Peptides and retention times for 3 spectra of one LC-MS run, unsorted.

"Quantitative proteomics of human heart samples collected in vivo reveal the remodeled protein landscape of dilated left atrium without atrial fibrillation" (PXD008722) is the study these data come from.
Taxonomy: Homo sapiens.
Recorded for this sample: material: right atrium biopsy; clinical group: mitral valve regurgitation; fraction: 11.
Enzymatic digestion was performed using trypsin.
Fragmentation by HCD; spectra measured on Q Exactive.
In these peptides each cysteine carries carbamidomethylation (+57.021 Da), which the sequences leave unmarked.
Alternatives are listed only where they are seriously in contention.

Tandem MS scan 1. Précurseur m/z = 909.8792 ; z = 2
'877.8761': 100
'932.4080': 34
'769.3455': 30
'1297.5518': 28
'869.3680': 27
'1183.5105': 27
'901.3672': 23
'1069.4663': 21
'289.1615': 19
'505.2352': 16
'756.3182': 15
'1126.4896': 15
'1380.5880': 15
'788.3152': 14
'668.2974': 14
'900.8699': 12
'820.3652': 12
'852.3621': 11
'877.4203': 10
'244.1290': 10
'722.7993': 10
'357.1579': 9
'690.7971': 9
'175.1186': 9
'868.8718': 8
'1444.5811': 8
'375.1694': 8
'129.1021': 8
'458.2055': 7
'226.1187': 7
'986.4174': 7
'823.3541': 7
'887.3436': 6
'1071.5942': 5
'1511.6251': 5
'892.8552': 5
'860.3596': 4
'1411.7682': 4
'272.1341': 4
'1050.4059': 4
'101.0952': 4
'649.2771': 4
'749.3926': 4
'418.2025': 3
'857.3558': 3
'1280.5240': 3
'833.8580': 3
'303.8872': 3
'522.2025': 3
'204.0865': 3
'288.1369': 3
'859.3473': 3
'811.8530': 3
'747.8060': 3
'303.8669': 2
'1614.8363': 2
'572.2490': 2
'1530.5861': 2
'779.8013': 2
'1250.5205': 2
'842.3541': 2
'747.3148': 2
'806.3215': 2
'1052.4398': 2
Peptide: DKMM(ox)NGGHYTYSENR (99%)
Fragment assignments:
877.88	parent-CH4SO(2+)
932.41	y7
769.35	y6
1297.55	y11
1183.51	y10
901.37	parent-NH3(2+)
1069.47	y8
289.16	y2
505.24	y4
756.32	y13-CH4SO(2+)
1126.49	y9
1380.59	y12-CH4SO
788.32	y13(2+)
668.30	y5
900.87	parent-H2O(2+)
820.37	y14-CH4SO(2+)
852.36	y14(2+)
244.13	b2
722.80	y12(2+)
357.16	b3-H2O
690.80	y12-CH4SO(2+)
175.12	y1
1444.58	y12
375.17	b3
458.21	b4-CH4SO
226.12	b2-H2O
986.42	b9-CH4SO
823.35	b8-CH4SO
887.34	b8
1511.63	y13-CH4SO
272.13	y2-NH3
1050.41	b9
649.28	y11(2+)
418.20	y3
1280.52	y11-NH3
522.20	b4
859.35	a8
572.25	b5-CH4SO
1530.59	b13
779.80	y13-NH3(2+)
1250.52	b11-CH4SO
1052.44	y8-NH3
Recorded at 12.7 min

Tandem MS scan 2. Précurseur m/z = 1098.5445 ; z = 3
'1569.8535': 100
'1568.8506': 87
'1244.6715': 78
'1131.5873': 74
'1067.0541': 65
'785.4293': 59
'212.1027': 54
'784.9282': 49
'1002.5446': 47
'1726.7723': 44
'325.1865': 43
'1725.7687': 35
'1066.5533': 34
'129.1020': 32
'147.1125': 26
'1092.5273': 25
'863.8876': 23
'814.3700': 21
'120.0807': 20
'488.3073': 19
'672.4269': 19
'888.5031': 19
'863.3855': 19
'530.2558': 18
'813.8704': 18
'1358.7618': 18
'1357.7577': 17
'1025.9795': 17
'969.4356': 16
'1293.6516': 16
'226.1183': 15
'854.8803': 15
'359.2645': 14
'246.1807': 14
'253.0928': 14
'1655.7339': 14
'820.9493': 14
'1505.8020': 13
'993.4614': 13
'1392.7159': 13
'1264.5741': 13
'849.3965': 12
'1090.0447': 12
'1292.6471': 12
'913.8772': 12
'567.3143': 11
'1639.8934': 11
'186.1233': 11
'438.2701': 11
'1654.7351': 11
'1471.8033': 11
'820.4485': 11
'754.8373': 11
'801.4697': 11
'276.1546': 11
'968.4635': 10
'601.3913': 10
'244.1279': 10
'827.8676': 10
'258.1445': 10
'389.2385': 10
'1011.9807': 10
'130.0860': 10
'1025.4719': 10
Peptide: DKYGKDATNVGDEGGFAPNILENSEALELVK (99%)
Fragment assignments:
1569.85	y14 M+1
1568.85	y14
1244.67	y11
1131.59	y10
785.43	y14(2+) M+1
212.10	PN internal
784.93	y14(2+)
1002.54	y9
1726.77	b17 M+1
325.19	PNI internal
1725.77	b17
129.10	y1-H2O
147.11	y1
1092.53	b10
863.89	b17(2+) M+1
120.08	immonium F
488.31	y4
672.43	y6
888.50	y8
863.39	b17(2+)
1358.76	y12 M+1
1357.76	y12
1025.98	b20(2+) M+1
226.12	b2-H2O
854.88	b17-NH3(2+)
359.26	y3
246.18	y2
1655.73	b16 M+1
820.95	y15(2+) M+1
993.46	b9
1264.57	b12
567.31	PNILE internal
1639.89	y15
186.12	GK internal
438.27	PNIL internal
1654.74	b16
1471.80	y13
820.45	y15(2+)
801.47	y7
601.39	y5
244.13	b2
827.87	b16(2+)
130.09	y1-NH3
1025.47	b20(2+)
Recorded at 54.0 min

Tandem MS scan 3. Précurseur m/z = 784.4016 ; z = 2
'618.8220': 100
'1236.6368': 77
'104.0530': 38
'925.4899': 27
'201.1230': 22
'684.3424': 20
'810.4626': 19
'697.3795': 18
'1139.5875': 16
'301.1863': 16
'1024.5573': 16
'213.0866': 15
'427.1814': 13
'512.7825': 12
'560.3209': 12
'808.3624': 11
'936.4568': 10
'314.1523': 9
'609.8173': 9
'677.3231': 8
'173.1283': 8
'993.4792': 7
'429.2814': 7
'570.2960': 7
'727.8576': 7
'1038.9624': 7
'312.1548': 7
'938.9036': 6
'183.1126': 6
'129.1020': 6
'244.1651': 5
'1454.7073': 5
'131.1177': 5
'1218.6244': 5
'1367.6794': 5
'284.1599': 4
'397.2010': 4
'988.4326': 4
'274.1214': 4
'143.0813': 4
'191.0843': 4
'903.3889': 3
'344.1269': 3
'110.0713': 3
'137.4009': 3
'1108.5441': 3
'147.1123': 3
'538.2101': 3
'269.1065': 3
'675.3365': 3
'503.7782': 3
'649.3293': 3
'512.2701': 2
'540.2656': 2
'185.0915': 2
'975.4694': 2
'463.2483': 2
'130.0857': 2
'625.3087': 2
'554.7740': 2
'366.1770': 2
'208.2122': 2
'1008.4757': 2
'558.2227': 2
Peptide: ISMPDVDLHMKGPK (99%)
Fragment assignments:
618.82	y11(2+)
1236.64	y11
104.05	immonium M
925.49	y8
201.12	b2
684.34	y12(2+)
810.46	y7
697.38	y6
1139.59	y10
301.19	y3
1024.56	y9
213.09	PD internal
427.18	PDVD internal
512.78	y9(2+)
560.32	y5
314.15	b3-H2O
609.82	y11-H2O(2+)
677.32	PDVDLH internal
173.13	a2
429.28	y4
570.30	y10(2+)
727.86	y13(2+)
312.15	PDV internal
183.11	b2-H2O
129.10	y1-H2O
244.17	y2
1454.71	y13
1218.62	y11-H2O
1367.68	y12
284.16	y3-NH3
397.20	HMK internal
344.13	MPD internal
110.07	immonium H
147.11	y1
269.11	HM internal
675.34	y12-H2O(2+)
503.78	y9-H2O(2+)
540.27	PDVDL internal
185.09	PD-CO internal
463.25	y8(2+)
130.09	y1-NH3
366.18	DLH internal
1008.48	b9
Recorded at 38.3 min